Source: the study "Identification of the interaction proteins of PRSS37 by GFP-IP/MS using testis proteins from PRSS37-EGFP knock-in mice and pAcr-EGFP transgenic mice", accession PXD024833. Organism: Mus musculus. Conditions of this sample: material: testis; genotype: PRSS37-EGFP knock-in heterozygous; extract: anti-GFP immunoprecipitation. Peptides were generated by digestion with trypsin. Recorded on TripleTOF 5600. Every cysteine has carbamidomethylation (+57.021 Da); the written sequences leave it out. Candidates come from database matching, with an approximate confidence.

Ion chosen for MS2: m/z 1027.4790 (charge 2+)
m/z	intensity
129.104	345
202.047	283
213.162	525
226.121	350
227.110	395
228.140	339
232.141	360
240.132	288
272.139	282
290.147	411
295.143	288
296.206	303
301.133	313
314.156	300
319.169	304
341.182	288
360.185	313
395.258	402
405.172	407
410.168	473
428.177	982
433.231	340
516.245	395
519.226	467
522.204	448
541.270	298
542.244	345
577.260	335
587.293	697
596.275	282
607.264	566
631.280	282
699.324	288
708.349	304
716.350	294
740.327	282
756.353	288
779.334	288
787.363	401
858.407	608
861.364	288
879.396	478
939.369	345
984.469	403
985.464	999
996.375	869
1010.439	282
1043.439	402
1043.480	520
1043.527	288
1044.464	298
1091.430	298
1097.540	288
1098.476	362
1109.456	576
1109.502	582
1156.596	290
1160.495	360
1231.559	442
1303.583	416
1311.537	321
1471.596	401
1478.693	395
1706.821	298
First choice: VLLSLGCSDLGCATCQSGR
Confidence in the match: confident
Other possibilities: -
Formula: C81H140N26O30S3; Calculated mass: 2052.9391 Da; Intensity explained: 16%; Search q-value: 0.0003; From protein: Unconventional myosin-VIIa (Myo7a, P97479); Protein's organism: Mus musculus; Neutral mass: 2052.943 Da; Stretches of unproven order: V1-L2, L3-G6, S8-D9, L10-G11, A13-T14, C15-Q16, G18-R19
Peak annotations: b(2) = 213.162 | y(2) = 232.141 | y(3) = 319.169 | b(4)-H2O = 395.258 | y(5) = 607.264 | y(7) = 779.334 | y(8) = 939.369 | y(10) = 1109.502 | y(12) = 1311.537 | y(13) = 1471.596